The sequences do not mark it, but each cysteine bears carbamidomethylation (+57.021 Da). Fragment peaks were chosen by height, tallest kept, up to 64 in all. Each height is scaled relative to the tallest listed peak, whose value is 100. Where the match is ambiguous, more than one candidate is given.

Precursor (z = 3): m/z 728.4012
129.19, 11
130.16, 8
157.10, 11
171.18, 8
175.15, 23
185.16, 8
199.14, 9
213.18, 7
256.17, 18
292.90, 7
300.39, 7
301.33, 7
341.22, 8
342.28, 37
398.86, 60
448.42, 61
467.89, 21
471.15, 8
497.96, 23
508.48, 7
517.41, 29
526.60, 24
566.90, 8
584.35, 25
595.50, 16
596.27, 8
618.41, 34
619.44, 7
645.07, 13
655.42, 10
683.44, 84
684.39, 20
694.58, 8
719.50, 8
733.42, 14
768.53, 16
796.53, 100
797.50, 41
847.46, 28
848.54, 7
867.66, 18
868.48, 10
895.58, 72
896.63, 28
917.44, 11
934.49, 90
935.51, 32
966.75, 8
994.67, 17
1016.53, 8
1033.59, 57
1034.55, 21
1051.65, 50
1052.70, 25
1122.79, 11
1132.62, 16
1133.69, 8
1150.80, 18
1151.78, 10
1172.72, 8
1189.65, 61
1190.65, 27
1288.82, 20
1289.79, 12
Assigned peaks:
- y1 +R, 175.15
- y5, 618.41
- y6 +D, 733.42
- y7 +N, 847.46
- y8 +S, 934.49
- y8 2+, 467.89
- y9 +V, 1033.59
- y10 +V, 1132.62
- y11 +G, 1189.65
- y11 2+, 595.50
- y12 +V, 1288.82
- y12 2+, 645.07
- y13 2+ +V, 694.58
- b6, 584.35
- b6 2+, 292.90
- b7 +V, 683.44
- b7 2+, 342.28
- b8 +L, 796.53
- b8 2+, 398.86
- b9 +V, 895.58
- b9 2+, 448.42
- b10 +V, 994.67
- b10 2+, 497.96
- b11 +G, 1051.65
- b11 2+, 526.60
- b12 +V, 1150.80
- y8-NH3, 917.44
- y9-NH3, 1016.53
- a1, 129.19
- a7, 655.42
- a8, 768.53
- b3 2+ or y1-H2O, 157.10
- b11-H2O 2+ or y9 2+, 517.41
- y10 2+ or b12-H2O 2+, 566.90
- y5 isotope, 619.44
- b7 isotope, 684.39
- b8 isotope, 797.50
- y7 isotope, 848.54
- b9 isotope, 896.63
- y8 isotope, 935.51
- y9 isotope, 1034.55
- b11 isotope, 1052.70
- b12 isotope, 1151.78
- y11 isotope, 1190.65
- y12 isotope, 1289.79
Sequence: RGVAEAVLVVGVVSNDSNNKR
ID confidence: 99%
Monoisotopic mass: 2182.1818 Da
Intensity explained: 88%
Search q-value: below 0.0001
Source protein: Probable cytosol aminopeptidase (pepA, A0R069)
Position in protein: 23-43
Species: Mycolicibacterium smegmatis
Precursor neutral mass: 2182.182 Da
Stretches of unproven order: R1-A6, S17-K20

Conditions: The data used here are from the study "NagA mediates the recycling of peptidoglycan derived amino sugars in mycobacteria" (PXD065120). Derived from Mycolicibacterium smegmatis. Sample conditions: material: whole cells; medium: Middlebrook 7H9; time: mid-exponential phase (OD600 0.8); genotype: wild type. Protein cleavage by trypsin. MS instrument: Orbitrap Fusion. The fragment scans are low resolution (about ±0.5 m/z).